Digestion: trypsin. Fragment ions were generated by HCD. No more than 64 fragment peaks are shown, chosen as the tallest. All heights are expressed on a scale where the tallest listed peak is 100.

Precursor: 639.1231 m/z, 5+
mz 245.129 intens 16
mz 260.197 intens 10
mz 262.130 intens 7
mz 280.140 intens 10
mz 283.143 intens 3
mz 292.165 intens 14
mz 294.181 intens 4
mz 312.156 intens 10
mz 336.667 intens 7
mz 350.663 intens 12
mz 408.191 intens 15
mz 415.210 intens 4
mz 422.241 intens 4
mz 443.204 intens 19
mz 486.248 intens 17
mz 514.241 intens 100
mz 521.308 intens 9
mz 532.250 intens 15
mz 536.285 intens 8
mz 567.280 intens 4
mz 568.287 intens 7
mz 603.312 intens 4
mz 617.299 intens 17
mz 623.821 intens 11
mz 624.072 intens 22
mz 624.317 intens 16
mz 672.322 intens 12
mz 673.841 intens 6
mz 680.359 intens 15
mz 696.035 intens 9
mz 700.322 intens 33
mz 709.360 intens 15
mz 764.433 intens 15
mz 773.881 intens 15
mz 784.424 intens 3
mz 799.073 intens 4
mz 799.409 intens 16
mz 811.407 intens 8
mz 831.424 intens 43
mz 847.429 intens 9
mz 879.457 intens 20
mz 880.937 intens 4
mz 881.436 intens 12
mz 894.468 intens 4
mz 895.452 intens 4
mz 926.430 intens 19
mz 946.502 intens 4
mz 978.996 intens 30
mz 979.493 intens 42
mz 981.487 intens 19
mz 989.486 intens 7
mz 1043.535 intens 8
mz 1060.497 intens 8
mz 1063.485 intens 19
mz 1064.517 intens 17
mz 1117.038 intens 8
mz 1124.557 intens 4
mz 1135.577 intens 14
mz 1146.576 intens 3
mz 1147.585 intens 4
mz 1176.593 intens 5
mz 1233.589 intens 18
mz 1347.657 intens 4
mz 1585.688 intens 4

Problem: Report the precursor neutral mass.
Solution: The expression (m/z − 1.00728) × 5 evaluates to 3190.579 Da.

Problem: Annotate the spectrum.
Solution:
ion	m/z
b5+	514.241
y21+++	831.424
y17++ iso1	979.493
b6+	700.322
y17++	978.996
b4+	443.204
y7+	926.430
y8+	1063.485
y10+	1233.589
y10++	617.299
a5+	486.248
internal PF	245.129
internal PFY	408.191
y8++	532.250
y12++	709.360
b13++	773.881
internal YK	292.165
a6+	672.322
b6++	350.663
internal PVD	312.156
y2+	260.197
b3+	280.140
internal PFYK	536.285
y6+	811.407
b3-H2O+	262.130
y11++	673.841
y9+	1176.593
a4+	415.210
y20+++	799.073
y19++	1124.557
y15++	880.937

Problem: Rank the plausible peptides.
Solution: HAAYAWPFYKPVDVEALGLHDYC[+57.0215]DIIK (confidence 99%)

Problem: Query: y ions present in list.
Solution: y2, y6, y7, y8, y9, y10, y11, y12, y15, y17, y19, y20 and y21.

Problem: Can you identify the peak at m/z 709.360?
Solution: The ion y12++ accounts for m/z 709.360: the last 12 residues (ALGLHDYCDIIK), charge 2+.

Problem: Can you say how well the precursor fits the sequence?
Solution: Theoretical m/z 639.1190; mass error +6.4 ppm.

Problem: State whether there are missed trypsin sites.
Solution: No site was missed.